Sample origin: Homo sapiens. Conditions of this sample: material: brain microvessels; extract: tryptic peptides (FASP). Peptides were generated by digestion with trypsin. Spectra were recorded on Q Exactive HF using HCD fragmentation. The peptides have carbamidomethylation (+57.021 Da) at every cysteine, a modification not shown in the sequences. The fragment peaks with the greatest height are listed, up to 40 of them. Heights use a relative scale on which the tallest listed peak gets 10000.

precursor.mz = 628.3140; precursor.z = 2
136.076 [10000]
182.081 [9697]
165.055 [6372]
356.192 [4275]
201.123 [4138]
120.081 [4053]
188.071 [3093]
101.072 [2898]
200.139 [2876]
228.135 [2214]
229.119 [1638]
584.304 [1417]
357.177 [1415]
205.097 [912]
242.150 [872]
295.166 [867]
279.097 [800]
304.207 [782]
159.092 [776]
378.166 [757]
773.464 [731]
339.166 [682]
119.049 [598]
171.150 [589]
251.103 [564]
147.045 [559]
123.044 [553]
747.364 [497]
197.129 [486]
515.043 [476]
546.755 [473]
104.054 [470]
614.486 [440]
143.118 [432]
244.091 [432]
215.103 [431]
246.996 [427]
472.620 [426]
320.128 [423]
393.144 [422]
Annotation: y1 +Y 182.081, y2 +L 295.166, b2 +NL 228.135, b3 +Q 356.192, b5 +LD 584.304, b6 +Y 747.364, b3-NH3 339.166, a2 200.139, internal LD-CO 201.123, internal VD 215.103, internal LD 229.119, internal LQ 242.150, internal DY-CO 251.103, internal DY 279.097, internal QLD 357.177, internal DYV 378.166, immonium Q 101.072, immonium Y 136.076
Top candidate: NLQLDYVDLY (confident)
PTMs: none; Calculated monoisotopic mass: 1254.6132 Da; Intensity explained: 66%; Cleavage: one end was not made by the enzyme; Order taken from the database: N1-L2, L4-D5, V7-D8